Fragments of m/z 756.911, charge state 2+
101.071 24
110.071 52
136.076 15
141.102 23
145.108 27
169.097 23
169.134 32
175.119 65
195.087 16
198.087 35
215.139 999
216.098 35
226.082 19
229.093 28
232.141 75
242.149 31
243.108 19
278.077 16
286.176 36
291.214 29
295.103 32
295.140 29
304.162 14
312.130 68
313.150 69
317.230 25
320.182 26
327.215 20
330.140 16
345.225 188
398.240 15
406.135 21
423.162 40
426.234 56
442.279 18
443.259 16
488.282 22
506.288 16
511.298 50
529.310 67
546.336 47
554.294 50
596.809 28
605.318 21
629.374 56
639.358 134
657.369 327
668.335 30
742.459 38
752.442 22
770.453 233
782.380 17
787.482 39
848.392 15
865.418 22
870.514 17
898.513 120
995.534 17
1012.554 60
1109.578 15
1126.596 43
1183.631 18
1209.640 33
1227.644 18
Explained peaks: 215.139 -> y2 +PV, 286.176 -> y3 +A, 232.141 -> b1 +(itraq4)-S, 345.225 -> b2 +L, 442.279 -> b3 +P, 529.310 -> b4 +S, 657.369 -> b5 +Q, 770.453 -> b6 +L, 898.513 -> b7 +Q, 1012.554 -> b8 +N, 1126.596 -> b9 +N, 1227.644 -> b10 +T, 327.215 -> b2-H2O, 511.298 -> b4-H2O, 639.358 -> b5-H2O, 752.442 -> b6-H2O, 995.534 -> b8-NH3, 1109.578 -> b9-NH3, 1209.640 -> b10-H2O, 317.230 -> a2, 629.374 -> a5, 742.459 -> a6, 870.514 -> a7, 141.102 -> internal AP-CO, 169.097 -> internal AP, 198.087 -> internal SQ-H2O, 216.098 -> internal SQ, 229.093 -> internal NN, 242.149 -> internal QL, 243.108 -> internal QN, 295.140 -> internal PSQ-H2O, 312.130 -> internal NNT-H2O, 313.150 -> internal PSQ, 330.140 -> internal NNT, 426.234 -> internal LPSQ, 554.294 -> internal PSQLQ, 668.335 -> internal PSQLQN, 101.071 -> imm Q, 145.108 -> tag ion
Possible identities:
1. (itraq4)-SLPSQLQNNTAPV - firm, 99%
Modifications: an iTRAQ 4-plex tag on the N-terminus
Elemental formula: C62[13C]3H109N18[15N]O22
Calculated monoisotopic mass: 1511.8066 Da
Share of listed intensity explained: 83%
Bonds covered: 11 of 12
Species: Mus musculus
Termini: one end was not made by the enzyme

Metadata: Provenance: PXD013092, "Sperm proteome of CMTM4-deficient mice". Organism of origin: Mus musculus. Sample details: material: sperm; itraq mix: Cmtm4 knockout and wild type. Digested with trypsin. What were the spectra measured on? Q Exactive.